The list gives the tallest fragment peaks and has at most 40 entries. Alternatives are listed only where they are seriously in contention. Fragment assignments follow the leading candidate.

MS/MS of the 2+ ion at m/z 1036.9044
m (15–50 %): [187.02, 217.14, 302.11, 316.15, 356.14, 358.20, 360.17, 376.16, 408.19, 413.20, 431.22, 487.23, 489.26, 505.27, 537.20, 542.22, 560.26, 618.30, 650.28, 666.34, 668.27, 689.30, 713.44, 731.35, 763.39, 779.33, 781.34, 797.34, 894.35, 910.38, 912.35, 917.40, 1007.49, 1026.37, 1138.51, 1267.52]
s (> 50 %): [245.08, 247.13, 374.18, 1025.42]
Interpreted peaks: a2 (217.14); b2 (245.08); y2 (247.13); y3-H2O (358.20); b3 (360.17); y3 (376.16); b4 (489.26); b5 (618.30); b6-H2O (763.39); b6 (781.34); b7 (910.38); y8-H2O (917.40); b8-H2O (1007.49); b8 (1025.42); b8 isotope (1026.37); b9 (1138.51); b10 (1267.52)
Candidates: {"IMDEEYEDLEEDEGEVE": 0.99}
Mods: none; Elemental formula: C85H125N17O41S; Monoisotopic mass: 2071.7940 Da; Mass error: +0.1 ppm; Explained intensity: 49%; Backbone bonds with an ion: 11 of 16; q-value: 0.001; Stretches of unproven order: I1-M2, E11-G14, V16-E17

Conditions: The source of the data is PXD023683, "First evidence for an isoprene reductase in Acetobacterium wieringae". An anaerobic enrichment culture dominated by Acetobacterium wieringae (with a minor Comamonas sp.) was grown on H2/bicarbonate with or without isoprene to find proteins involved in isoprene reduction to methylbutene. Label-free comparative metaproteomics of replicate cultures from both conditions was combined with metagenome-assembled genomes. Experimental condition: organism: enrichment culture (Acetobacterium wieringae and Comamonas sp.); material: cells; medium: H2/bicarbonate minimal medium; treatment: isoprene; time: 10 days. The protease here was trypsin. Acquired on Orbitrap Fusion Lumos with HCD. MS2 resolution: low (0.5 m/z tolerance).